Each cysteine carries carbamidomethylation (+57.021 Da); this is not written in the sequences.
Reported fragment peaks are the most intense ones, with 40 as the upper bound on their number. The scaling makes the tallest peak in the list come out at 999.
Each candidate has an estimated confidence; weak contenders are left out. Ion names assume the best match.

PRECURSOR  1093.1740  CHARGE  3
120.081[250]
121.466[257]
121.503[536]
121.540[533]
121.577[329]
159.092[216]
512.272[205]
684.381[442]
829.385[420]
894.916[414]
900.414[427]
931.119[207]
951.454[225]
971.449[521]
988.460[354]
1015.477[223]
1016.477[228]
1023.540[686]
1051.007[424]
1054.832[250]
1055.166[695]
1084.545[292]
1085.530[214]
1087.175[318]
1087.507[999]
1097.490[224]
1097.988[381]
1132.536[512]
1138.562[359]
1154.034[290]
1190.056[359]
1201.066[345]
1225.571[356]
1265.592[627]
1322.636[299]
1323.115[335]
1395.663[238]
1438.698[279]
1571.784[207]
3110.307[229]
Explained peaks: immonium F 120.081, y9 829.385, y19^2 894.916, y10 900.414, y20^2 951.454, y11 971.449, y21^2 1015.477, y22^2 1051.007, y31^3 1054.832, y31^3 13C 1055.166, y12 1084.545, prec-H2O^3 1087.175, prec-NH3^3 1087.507, b20^2 1097.490, b20^2 13C 1097.988, y23^2 1132.536, b21^2 1154.034, y24^2 1201.066, y25^2 1265.592, y27^2 1395.663
Match: DSLGDFIEHYAQLGPSSPEQLAAGAEEGGGPR plus a sodium ion in place of a proton (+21.982 Da), site not determined, 40%; none of these, 60%
Neutral mass: 3276.500 Da

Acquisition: Organism(s): Mus musculus. The sample: material: primary myoblasts; genotype: floxed control (Tnf flox); time: 2 days differentiation; extract: nuclear protein fraction. Peptides were produced with trypsin as the protease. Instrument: Orbitrap Exploris 480, HCD.